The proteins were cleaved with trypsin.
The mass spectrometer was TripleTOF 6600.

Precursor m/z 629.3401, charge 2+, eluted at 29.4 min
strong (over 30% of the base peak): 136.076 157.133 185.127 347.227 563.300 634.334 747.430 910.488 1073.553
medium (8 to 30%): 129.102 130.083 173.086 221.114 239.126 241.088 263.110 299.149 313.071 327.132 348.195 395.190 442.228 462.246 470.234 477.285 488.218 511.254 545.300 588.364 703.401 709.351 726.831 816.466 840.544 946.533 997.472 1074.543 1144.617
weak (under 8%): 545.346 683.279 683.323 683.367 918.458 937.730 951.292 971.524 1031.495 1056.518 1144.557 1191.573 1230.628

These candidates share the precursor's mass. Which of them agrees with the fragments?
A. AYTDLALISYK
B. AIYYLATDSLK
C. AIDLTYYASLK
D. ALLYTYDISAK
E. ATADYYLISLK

B, which is AIYYLATDSLK. Counting the matched b and y ions gives 0 for A, 9 for B, 3 for C, 2 for D and 1 for E.

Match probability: 99%
What each peak is: 129.102 -> y1-H2O, 136.076 -> Imm-Y, 157.133 -> a2, 185.127 -> b2, 327.132 -> YY internal, 347.227 -> y3, 348.195 -> b3, 511.254 -> b4, 545.300 -> y5-H2O, 563.300 -> y5, 634.334 -> y6, 747.430 -> y7, 910.488 -> y8, 1056.518 -> y9-NH3, 1073.553 -> y9